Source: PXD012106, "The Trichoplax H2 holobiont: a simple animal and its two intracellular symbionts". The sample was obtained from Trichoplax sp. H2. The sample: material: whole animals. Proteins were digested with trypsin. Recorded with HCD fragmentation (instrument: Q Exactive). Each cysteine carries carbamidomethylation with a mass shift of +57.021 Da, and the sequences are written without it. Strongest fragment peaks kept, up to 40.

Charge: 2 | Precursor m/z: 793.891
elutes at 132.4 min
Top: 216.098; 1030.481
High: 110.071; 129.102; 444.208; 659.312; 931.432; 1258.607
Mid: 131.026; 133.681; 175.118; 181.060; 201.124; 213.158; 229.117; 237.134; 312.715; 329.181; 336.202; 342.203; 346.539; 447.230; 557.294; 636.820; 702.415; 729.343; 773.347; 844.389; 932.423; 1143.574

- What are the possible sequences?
  SQIDIVSANPDNASR
Posterior probability: 99%

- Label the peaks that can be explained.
  175.118,y_1
201.124,ID-28 internal
213.158,IV internal
216.098,b_2
229.117,ID internal
329.181,b_3
342.203,IDI internal
444.208,b_4
447.230,y_4
557.294,b_5
659.312,y_6
773.347,y_7
844.389,y_8
931.432,y_9
1030.481,y_10
1143.574,y_11
1258.607,y_12

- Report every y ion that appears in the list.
  y1, y4, y6, y7, y8, y9, y10, y11 and y12.

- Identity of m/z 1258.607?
  m/z 1258.607 is assigned as y_12, that is, the last 12 residues (DIVSANPDNASR), charge 1+.

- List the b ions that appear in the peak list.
  b2, b3, b4 and b5.

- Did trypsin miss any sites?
  No, none.